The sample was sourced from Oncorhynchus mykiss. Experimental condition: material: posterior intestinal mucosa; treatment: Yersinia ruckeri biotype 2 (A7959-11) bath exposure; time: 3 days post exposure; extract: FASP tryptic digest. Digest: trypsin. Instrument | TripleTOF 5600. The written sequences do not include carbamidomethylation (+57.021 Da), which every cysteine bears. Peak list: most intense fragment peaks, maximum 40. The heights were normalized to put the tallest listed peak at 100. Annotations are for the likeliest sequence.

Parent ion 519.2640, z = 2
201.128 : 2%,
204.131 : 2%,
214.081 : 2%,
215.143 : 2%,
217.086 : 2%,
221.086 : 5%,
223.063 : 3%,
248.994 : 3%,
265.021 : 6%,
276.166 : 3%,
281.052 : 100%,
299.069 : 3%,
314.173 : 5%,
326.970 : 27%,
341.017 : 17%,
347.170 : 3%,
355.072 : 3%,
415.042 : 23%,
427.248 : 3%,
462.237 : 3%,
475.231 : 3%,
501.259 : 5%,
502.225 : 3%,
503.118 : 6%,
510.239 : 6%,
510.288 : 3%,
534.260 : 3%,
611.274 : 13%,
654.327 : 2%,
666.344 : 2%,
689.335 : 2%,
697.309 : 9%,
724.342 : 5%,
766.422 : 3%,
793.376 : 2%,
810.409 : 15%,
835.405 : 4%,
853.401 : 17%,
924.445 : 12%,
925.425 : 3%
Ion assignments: 347.170: y3+ | 510.239: y4+ | 611.274: y5+ | 853.401: y7+ | 924.445: y8+ | 314.173: b3+ | 427.248: b4+ | 835.405: y7-H2O+ | 510.288: b5-H2O+
Sequence: LAELTYGDR [high]
Formula: C45H72N12O16
Mass error: -5.3 ppm
Explained intensity: 20%
Cleavages seen: 6 of 8
Precursor neutral mass: 1036.513 Da